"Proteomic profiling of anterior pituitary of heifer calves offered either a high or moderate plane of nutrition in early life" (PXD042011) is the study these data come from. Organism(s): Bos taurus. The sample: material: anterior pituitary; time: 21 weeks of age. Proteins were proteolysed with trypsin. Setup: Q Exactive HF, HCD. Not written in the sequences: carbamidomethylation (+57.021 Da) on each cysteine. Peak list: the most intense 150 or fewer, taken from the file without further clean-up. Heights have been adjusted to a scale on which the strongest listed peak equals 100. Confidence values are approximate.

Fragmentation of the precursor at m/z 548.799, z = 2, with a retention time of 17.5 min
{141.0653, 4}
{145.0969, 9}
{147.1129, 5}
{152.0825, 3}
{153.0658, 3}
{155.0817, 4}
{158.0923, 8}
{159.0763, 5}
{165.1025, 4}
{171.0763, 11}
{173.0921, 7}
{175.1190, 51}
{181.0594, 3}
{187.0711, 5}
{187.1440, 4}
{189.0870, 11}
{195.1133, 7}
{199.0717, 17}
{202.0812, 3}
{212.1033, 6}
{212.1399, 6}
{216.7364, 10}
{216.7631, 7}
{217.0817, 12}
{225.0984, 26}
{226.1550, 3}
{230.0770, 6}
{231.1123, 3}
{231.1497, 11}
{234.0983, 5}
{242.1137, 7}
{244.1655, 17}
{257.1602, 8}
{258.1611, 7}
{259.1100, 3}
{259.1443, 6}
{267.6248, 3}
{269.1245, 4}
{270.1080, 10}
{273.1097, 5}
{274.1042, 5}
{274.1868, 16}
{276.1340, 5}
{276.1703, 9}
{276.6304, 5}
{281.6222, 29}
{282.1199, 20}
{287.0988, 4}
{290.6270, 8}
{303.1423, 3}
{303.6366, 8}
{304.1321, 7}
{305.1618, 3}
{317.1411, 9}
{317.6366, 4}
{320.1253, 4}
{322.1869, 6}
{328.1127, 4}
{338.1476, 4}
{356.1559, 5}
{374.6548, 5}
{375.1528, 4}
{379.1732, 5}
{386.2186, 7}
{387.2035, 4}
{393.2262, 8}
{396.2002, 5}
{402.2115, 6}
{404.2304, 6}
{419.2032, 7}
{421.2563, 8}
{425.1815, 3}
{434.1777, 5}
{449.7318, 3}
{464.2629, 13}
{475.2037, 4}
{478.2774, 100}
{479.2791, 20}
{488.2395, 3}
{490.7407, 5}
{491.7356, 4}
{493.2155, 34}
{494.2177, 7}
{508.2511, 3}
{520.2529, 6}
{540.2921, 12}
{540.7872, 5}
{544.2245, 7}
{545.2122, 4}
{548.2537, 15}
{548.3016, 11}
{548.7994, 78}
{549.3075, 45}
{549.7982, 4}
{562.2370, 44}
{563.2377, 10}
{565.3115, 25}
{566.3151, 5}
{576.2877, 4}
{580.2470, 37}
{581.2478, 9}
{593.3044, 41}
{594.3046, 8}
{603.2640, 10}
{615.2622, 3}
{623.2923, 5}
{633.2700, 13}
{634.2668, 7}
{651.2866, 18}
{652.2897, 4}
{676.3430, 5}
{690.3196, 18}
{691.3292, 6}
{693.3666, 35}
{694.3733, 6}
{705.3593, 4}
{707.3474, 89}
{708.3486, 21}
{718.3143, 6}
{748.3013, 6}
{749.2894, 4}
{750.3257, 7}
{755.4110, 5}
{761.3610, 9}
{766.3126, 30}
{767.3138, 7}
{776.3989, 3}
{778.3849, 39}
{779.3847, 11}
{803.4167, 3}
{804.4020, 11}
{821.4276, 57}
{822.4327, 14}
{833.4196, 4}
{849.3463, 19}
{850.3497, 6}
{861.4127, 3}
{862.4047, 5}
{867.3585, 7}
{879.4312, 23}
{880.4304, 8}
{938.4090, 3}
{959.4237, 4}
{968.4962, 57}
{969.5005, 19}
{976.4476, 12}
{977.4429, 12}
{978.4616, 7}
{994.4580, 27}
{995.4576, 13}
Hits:
1. KFQQTAAFR | high, 99%
Modifications: none | Formula: C50H77N15O13 | Monoisotopic mass: 1095.5825 Da | Intensity explained: 25% | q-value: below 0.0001 | Taxon: Bos taurus | Precursor neutral mass: 1095.583 Da
Interpreted peaks:
175.12,y1
322.19,y2
393.23,y3
464.26,y4
565.31,y5
693.37,y6
821.43,y7
968.50,y8
276.17,b2
404.23,b3
158.09,y1-NH3
305.16,y2-NH3
676.34,y6-NH3
803.42,y7-H2O
804.40,y7-NH3
402.21,y7-H2O 2+
259.14,b2-NH3
386.22,b3-H2O
387.20,b3-NH3
540.29,precursor-NH3 2+
548.80,precursor 2+
566.32,y5 isotope
694.37,y6 isotope
822.43,y7 isotope
969.50,y8 isotope